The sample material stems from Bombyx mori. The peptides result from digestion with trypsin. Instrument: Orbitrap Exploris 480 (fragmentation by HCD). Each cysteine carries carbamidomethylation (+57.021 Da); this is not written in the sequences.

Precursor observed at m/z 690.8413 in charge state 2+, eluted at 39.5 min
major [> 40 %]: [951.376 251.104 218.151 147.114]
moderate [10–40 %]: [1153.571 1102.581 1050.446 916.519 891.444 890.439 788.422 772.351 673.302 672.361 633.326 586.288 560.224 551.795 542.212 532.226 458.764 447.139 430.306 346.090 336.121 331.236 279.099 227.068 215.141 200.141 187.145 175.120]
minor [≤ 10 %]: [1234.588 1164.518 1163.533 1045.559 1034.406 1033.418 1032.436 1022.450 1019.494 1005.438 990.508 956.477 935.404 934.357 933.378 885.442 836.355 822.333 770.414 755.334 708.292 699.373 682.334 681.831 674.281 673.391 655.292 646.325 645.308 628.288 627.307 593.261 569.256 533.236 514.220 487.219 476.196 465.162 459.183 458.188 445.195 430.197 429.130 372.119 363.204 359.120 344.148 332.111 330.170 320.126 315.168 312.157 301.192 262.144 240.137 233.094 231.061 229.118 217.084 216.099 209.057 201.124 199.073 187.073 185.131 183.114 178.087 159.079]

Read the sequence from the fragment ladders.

The precursor m/z of 690.8413 at charge 2+ translates to a neutral mass of 1379.668 Da.

y series, reading in from the C-terminus, initial value water plus a proton (19.018):
y1 147.114: +128.096 = K
y2 218.151: +71.037 = A
y3 331.236: +113.085 = L/I
y4 430.306: +99.070 = V
y6 673.391: +243.085 = possibly D + Q, or E + N, or G + W
y7 788.422: +115.031 = D
y8 916.519: +128.097 = K
y9 1045.559: +129.040 = E
y10 1102.581: +57.022 = G
Step from the final y ion to the whole peptide (MH+): 278.09 = possibly D + Y, or F + M, or M + M(+15.99)

Beginning at a proton (1.007), read the b ions from the N-terminus:
b2 279.099: +278.092 = possibly D + Y, or F + M, or M + M(+15.99)
b3 336.121: +57.022 = G
b4 465.162: +129.041 = E
b5 593.261: +128.099 = K
b6 708.292: +115.031 = D
b7 822.333: +114.041 = N
b8 951.376: +129.043 = E
b9 1050.446: +99.070 = V
b10 1163.533: +113.087 = L/I
Last b ion to whole peptide (MH+, less water): 199.13 = possibly A + K

These singly charged ions give only part of the sequence: [gap 278.092]GEKDNEVLAK. Leu and Ile weigh the same, so both are written L.

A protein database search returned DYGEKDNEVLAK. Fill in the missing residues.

278.092 = DY (calculated 278.090)
Total: 1379.657 Da calculated, 1379.668 Da from the precursor.

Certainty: confident, 99%
Marked peaks: 147.114 -> y1 | 159.079 -> internal GE-CO | 185.131 -> internal LA | 187.073 -> internal GE | 200.141 -> y2-H2O | 201.124 -> y2-NH3 | 218.151 -> y2 | 229.118 -> internal EV | 251.104 -> a2 | 279.099 -> b2 | 315.168 -> internal GEK | 331.236 -> y3 | 336.121 -> b3 | 359.120 -> internal DNE | 430.197 -> internal GEKD | 430.306 -> y4 | 458.188 -> internal DNEV | 458.764 -> y8²⁺ | 465.162 -> b4 | 476.196 -> b8²⁺ | 487.219 -> internal EKDN | 551.795 -> y10²⁺ | 593.261 -> b5 | 633.326 -> y11²⁺ | 673.391 -> y6 | 681.831 -> precursor-H2O²⁺ | 682.334 -> precursor-NH3²⁺ | 708.292 -> b6 | 770.414 -> y7-H2O | 788.422 -> y7 | 822.333 -> b7 | 916.519 -> y8 | 934.357 -> b8-NH3 | 951.376 -> b8 | 1022.450 -> a9 | 1032.436 -> b9-H2O | 1033.418 -> b9-NH3 | 1045.559 -> y9 | 1050.446 -> b9 | 1102.581 -> y10 | 1163.533 -> b10